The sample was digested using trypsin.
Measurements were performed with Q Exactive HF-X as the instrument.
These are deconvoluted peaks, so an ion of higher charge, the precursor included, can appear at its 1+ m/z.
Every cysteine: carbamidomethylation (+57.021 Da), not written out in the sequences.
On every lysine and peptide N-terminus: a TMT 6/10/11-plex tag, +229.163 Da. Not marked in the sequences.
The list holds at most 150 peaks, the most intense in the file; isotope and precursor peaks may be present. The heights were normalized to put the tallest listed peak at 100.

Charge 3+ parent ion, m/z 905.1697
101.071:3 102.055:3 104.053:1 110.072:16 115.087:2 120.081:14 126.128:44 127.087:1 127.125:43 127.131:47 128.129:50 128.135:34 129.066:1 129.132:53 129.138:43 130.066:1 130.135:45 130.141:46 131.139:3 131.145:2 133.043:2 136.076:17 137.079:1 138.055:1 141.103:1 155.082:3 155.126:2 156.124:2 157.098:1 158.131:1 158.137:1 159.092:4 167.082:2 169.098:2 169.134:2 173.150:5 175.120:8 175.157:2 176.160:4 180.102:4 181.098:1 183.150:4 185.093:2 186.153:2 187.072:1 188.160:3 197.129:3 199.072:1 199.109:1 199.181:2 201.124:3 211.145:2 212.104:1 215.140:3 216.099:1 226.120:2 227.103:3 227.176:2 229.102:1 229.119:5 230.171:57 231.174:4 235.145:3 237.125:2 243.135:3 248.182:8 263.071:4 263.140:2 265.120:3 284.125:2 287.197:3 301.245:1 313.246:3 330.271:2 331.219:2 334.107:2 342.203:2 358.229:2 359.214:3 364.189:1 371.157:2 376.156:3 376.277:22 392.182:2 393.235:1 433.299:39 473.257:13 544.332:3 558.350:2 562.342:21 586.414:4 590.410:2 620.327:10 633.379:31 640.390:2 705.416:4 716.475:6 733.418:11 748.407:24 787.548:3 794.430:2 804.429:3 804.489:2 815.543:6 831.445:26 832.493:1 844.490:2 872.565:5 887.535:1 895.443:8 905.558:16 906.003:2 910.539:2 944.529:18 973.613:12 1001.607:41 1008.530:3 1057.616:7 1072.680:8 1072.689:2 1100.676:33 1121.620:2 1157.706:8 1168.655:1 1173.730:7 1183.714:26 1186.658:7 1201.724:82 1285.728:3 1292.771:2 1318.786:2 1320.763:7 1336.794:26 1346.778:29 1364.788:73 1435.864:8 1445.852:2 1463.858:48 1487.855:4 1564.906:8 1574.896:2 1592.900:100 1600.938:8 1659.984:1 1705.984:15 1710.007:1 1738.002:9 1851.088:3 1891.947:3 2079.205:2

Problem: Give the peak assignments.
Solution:
m/z 376.277: y1
m/z 433.299: y2
m/z 562.342: y3
m/z 633.379: y4
m/z 748.407: y5
m/z 895.443: y6
m/z 1008.530: y7
m/z 1121.620: y8
m/z 359.214: b1
m/z 716.475: b2
m/z 815.543: b3
m/z 872.565: b4
m/z 1001.607: b5
m/z 1100.676: b6
m/z 1201.724: b7
m/z 1364.788: b8
m/z 1463.858: b9
m/z 1592.900: b10
m/z 1705.984: b11
m/z 544.332: y3-18
m/z 831.445: y6-64
m/z 944.529: y7-64
m/z 1057.616: y8-64
m/z 1186.658: y9-64
m/z 1285.728: y10-64
m/z 1183.714: b7-18
m/z 1346.778: b8-18
m/z 1445.852: b9-18
m/z 1574.896: b10-18
m/z 844.490: b11-18^2+
m/z 331.219: a1
m/z 787.548: a3
m/z 973.613: a5
m/z 1072.680: a6
m/z 1173.730: a7
m/z 1336.794: a8
m/z 1435.864: a9
m/z 1564.906: a10
m/z 157.098: internal-VG
m/z 187.072: internal-GE
m/z 199.181: internal-LL-28
m/z 201.124: internal-VT
m/z 215.140: internal-EL-28
m/z 227.176: internal-LL
m/z 229.119: internal-EV
m/z 235.145: internal-YV-28
m/z 237.125: internal-TY-28
m/z 243.135: internal-EL
m/z 263.071: internal-M[+15.9949]D
m/z 263.140: internal-YV
m/z 265.120: internal-TY
m/z 334.107: internal-M[+15.9949]DA
m/z 342.203: internal-VEL
m/z 364.189: internal-VTY
m/z 376.156: internal-LM[+15.9949]D
m/z 392.182: internal-YVE
m/z 102.055: immonium E
m/z 104.053: immonium M
m/z 136.076: immonium Y
m/z 230.171: tag ion
m/z 126.128: reporter
m/z 127.125: reporter
m/z 127.131: reporter
m/z 128.129: reporter
m/z 128.135: reporter
m/z 129.132: reporter
m/z 129.138: reporter
m/z 130.135: reporter
m/z 130.141: reporter
m/z 131.139: reporter
m/z 131.145: reporter
m/z 137.079: immonium Y M+1
m/z 231.174: tag ion M+1

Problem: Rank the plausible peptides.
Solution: EKVGEVTYVELLM[+15.9949]DAEGK, 99%